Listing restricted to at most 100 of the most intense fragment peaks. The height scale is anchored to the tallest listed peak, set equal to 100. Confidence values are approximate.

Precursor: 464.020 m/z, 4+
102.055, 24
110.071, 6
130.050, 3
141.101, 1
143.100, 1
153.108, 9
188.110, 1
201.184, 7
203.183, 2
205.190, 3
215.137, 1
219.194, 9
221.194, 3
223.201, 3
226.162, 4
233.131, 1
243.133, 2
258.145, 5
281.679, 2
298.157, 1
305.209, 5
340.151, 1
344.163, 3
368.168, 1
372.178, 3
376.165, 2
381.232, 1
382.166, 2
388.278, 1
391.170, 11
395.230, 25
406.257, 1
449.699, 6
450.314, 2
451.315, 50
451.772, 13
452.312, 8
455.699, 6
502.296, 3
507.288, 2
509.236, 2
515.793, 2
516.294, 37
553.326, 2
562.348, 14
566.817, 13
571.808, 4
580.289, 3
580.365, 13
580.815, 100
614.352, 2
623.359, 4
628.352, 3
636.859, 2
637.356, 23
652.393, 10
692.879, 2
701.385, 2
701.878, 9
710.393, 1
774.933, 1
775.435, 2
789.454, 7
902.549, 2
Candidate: [iTRAQ8plex]-TFVHLEELEK[iTRAQ8plex] - confident
Modifications: an iTRAQ 8-plex tag on the N-terminus and an iTRAQ 8-plex tag on K10
Monoisotopic mass: 1852.0556 Da
Share of listed intensity explained: 71%
From protein: Gamma carbonic anhydrase (PTTT1_LOCUS17455, A0A8J9T3R0)
Location: 183-192
Observed mass: 1852.051 Da
Explained peaks: y1+ 451.315, y1++ 226.162, b1+ 406.257, b2+ 553.326, b3+ 652.393, b4+ 789.454, b4++ 395.230, b5++ 451.772, b6++ 516.294, b7++ 580.815, b8++ 637.356, b9++ 701.878, y2-H2O+ 562.348, y2-H2O++ 281.679, b6-H2O++ 507.288, b7-H2O++ 571.808, b8-H2O++ 628.352, internal-LE-CO 215.137, internal-LE 243.133, internal-LEE 372.178, internal-HLEE 509.236, immonium E 102.055, immonium H 110.071, whole tag 305.209

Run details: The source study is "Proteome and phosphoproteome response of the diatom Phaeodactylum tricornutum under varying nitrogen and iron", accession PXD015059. The sample was obtained from Phaeodactylum tricornutum. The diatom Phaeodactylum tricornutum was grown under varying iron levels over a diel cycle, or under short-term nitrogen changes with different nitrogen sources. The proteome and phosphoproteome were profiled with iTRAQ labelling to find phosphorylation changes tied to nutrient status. Sample conditions: material: cells. The protease used was trypsin. The experiment used LTQ Orbitrap Velos as its mass spectrometer.